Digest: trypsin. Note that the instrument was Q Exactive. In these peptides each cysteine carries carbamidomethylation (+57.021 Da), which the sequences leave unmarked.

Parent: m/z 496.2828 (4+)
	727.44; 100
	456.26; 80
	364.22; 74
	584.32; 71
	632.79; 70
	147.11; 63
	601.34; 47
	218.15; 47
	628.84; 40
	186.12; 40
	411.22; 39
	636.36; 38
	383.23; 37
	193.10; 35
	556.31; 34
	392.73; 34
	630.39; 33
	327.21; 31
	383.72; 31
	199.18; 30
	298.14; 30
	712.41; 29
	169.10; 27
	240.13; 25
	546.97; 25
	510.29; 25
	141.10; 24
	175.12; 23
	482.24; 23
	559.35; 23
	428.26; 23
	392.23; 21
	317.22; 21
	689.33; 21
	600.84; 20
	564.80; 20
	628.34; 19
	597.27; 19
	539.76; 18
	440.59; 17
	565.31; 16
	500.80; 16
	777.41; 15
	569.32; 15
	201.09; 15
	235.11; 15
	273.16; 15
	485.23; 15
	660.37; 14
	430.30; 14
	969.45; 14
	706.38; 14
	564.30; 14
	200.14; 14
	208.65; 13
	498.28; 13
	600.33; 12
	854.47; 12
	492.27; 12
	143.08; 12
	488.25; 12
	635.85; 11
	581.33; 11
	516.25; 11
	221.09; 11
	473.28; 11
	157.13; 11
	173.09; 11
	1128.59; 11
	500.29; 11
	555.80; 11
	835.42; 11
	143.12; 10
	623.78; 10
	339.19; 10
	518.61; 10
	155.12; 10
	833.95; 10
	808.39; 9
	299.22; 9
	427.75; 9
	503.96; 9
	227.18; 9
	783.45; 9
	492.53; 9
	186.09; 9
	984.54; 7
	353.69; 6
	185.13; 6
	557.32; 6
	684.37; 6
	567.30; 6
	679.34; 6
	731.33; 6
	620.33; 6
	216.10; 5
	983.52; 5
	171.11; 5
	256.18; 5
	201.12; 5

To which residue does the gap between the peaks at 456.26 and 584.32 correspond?
That is a gap of 128.06, so it matches glutamine (Q) (residue mass 128.06).

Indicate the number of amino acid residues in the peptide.
It contains 19 residues.

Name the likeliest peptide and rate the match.
RVAEQKAAESGKPAEIVAK
Probability: 99%
Alternative assignments: nothing close

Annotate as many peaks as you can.
147.11 [y1] | 218.15 [y2] | 317.22 [y3] | 430.30 [y4] | 559.35 [y5] | 630.39 [y6] | 727.44 [y7] | 364.22 [y7++] | 500.29 [y10++] | 600.33 [y12++] | 635.85 [y13++] | 256.18 [b2] | 327.21 [b3] | 456.26 [b4] | 584.32 [b5] | 712.41 [b6] | 783.45 [b7] | 392.23 [b7++] | 427.75 [b8++] | 492.27 [b9++] | 564.30 [b11++] | 628.34 [b12++] | 200.14 [y2-H2O] | 201.12 [y2-NH3] | 383.23 [b7-H2O++] | 299.22 [a3] | 428.26 [a4] | 273.16 [int. SGK] | 298.14 [int. PAE] | 411.22 [int. PAEI] | 510.29 [int. PAEIV] | 581.33 [int. PAEIVA] | 564.80 [b11++ iso1]

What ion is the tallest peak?
m/z 727.44 is identified as y7, representing the last 7 residues (PAEIVAK), charge 1+.

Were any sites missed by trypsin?
Yes, 2; the enzyme did not cut after R1 and K6.

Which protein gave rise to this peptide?
Elongation factor Ts (tsf, A0AA88Z7Q1, Burkholderia cepacia), residues 203 to 221 (other genes whose proteins hold it: 1).

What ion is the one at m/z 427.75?
m/z 427.75: b8++, the first 8 residues (RVAEQKAA), charge 2+.